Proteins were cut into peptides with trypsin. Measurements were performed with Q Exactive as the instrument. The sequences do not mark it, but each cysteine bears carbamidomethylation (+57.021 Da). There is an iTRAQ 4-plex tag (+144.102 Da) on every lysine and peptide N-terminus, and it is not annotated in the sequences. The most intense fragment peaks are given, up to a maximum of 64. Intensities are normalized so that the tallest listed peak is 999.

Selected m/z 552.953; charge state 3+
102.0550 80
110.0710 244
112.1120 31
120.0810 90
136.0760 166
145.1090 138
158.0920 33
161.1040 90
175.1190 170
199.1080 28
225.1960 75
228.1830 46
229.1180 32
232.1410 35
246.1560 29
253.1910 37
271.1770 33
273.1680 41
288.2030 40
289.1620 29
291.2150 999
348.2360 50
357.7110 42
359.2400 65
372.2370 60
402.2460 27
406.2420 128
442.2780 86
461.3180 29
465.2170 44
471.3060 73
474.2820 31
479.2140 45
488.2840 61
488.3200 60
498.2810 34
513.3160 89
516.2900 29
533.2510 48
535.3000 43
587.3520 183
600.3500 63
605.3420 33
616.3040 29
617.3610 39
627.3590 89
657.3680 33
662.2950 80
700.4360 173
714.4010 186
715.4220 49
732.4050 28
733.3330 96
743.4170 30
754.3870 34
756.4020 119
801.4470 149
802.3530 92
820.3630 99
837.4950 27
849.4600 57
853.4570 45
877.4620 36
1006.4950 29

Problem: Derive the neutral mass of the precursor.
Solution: 1655.837 Da, calculated as (m/z − 1.00728) × 3.

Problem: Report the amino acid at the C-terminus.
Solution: That is arginine (R).

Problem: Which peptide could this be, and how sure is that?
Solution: MQEEASHLVEAIR
Certainty: 99%

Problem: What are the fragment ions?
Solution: 102.0550 -> immonium E, 110.0710 -> immonium H, 145.1090 -> intact tag, 158.0920 -> y1-NH3+, 175.1190 -> y1+, 271.1770 -> y2-NH3+, 288.2030 -> y2+, 359.2400 -> y3+, 479.2140 -> b7++, 488.2840 -> y4+, 498.2810 -> y9++, 533.2510 -> b3+, 587.3520 -> y5+, 662.2950 -> b4+, 700.4360 -> y6+, 733.3330 -> b5+, 802.3530 -> b6-H2O+, 820.3630 -> b6+, 837.4950 -> y7+